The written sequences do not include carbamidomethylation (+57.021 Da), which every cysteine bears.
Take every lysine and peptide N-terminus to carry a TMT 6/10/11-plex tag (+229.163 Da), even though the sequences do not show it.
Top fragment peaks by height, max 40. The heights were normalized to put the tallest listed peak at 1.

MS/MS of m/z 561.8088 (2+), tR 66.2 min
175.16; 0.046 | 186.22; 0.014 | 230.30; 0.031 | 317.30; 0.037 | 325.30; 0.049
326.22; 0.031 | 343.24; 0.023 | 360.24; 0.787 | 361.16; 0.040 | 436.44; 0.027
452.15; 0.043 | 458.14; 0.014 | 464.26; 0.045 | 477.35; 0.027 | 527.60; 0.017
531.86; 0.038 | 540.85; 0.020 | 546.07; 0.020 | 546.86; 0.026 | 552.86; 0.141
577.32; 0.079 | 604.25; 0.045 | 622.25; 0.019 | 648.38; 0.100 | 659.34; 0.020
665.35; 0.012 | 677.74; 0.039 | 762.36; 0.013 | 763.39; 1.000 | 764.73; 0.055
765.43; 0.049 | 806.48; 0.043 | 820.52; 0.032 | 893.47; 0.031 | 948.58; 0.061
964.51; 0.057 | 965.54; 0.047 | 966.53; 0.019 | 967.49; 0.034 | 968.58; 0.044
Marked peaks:
- 175.16: y1 +R
- 360.24: y3 +GQ
- 659.34: y6 +LAD
- 806.48: y7 +F
- 317.30: b1 +S
- 464.26: b2 +F
- 577.32: b3 +L
- 648.38: b4 +A
- 763.39: b5 +D
- 820.52: b6 +G
- 948.58: b7 +Q
- 343.24: y3-NH3
- 436.44: a2
- 552.86: parent-H2O++
- 361.16: y3 isotope
Interpretation: SFLADGQR
How sure: high, 99%
Modifications: only the fixed ones
Theoretical neutral mass: 1121.6032 Da
Precursor error: -0.1 ppm
Intensity explained: 76%
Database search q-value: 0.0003
From protein: Fatty acyl-CoA synthetase A (PAPYR_5123, A0ABQ8UKW5)
Protein positions: 53-60
Organism: Paratrimastix pyriformis
Precursor neutral mass: 1121.603 Da
Order not shown by the fragments: none

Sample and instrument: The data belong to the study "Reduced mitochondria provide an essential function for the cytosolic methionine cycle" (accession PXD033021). This sample is of Paratrimastix pyriformis origin. Sample conditions: material: cells; tmt channels: differential centrifugation subcellular fractions (LOPIT). Protease used: trypsin. Acquisition details: instrument Orbitrap Fusion, fragmentation CID. Low-resolution MS/MS; allow 0.5 m/z on fragment masses.